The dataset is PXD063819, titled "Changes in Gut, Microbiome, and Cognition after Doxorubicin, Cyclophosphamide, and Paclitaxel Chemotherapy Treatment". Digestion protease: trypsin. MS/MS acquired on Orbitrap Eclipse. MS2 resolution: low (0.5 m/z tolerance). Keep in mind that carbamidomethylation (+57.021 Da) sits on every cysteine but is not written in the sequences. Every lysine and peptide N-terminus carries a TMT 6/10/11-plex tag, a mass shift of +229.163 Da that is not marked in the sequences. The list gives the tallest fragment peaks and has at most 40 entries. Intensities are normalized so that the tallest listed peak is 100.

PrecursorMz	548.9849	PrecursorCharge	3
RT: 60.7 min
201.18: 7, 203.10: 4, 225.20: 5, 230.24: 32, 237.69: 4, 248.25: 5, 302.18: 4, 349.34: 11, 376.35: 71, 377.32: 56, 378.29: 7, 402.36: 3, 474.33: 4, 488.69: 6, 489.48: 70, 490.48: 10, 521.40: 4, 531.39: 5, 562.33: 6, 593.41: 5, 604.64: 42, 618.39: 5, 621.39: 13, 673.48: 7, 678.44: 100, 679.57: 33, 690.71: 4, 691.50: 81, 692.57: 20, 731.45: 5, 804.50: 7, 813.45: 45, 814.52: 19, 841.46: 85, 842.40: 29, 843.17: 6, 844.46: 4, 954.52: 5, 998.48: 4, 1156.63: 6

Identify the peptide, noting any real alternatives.
FPFGYISDLK
Confidence: 99%
Other contenders: none

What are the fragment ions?
349.34 a1, 376.35 y1, 474.33 b2, 489.48 y2, 490.48 y2 M+1, 521.40 b7 2+, 593.41 a3, 604.64 y3, 621.39 b3, 673.48 y4-H2O, 678.44 b4, 679.57 b4 M+1, 691.50 y4, 692.57 y4 M+1, 804.50 y5, 841.46 b5, 842.40 b5 M+1, 954.52 b6, 1156.63 b8

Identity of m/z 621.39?
m/z 621.39 is due to b3, that is, the first 3 residues (FPF), charge 1+.

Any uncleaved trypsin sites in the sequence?
Missed cleavages: none.

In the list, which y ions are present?
y1, y2, y3, y4 and y5.